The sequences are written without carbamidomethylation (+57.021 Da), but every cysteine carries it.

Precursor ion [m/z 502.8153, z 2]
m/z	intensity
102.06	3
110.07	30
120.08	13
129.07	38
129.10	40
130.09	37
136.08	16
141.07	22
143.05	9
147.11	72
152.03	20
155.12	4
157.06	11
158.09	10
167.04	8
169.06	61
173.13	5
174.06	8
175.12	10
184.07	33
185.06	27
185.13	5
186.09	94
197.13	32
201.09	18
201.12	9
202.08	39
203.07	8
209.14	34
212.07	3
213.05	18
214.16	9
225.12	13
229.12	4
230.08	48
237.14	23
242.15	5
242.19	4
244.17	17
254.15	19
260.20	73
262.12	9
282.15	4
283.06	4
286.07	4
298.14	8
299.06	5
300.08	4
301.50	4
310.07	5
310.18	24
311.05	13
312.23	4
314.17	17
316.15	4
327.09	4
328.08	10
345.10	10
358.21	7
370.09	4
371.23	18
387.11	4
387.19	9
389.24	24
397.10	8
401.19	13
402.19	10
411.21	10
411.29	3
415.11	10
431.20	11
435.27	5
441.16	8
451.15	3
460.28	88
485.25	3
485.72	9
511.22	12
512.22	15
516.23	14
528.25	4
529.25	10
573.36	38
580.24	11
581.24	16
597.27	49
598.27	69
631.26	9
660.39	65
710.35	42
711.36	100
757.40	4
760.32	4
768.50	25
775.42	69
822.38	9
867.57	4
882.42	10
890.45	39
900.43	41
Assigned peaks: 147.11 = y1 +K, 244.17 = y2 +P, 358.21 = y3 +N, 768.50 = y7, 867.57 = y8 +V, 237.14 = b2 +HV, 435.27 = b4 +VV, 129.10 = y1-H2O, 130.09 = y1-NH3, 209.14 = a2, 110.07 = immonium H
Sequence: HVVVIVNPK
How sure: 0.65
Runners-up: another sequence or form [0.35]
Observed mass: 1003.616 Da

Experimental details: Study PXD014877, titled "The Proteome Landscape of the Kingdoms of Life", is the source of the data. Sample conditions: organism: Gallus gallus; fraction: high-pH fraction 7. Proteins were digested with trypsin. Which instrument and fragmentation? Q Exactive and HCD.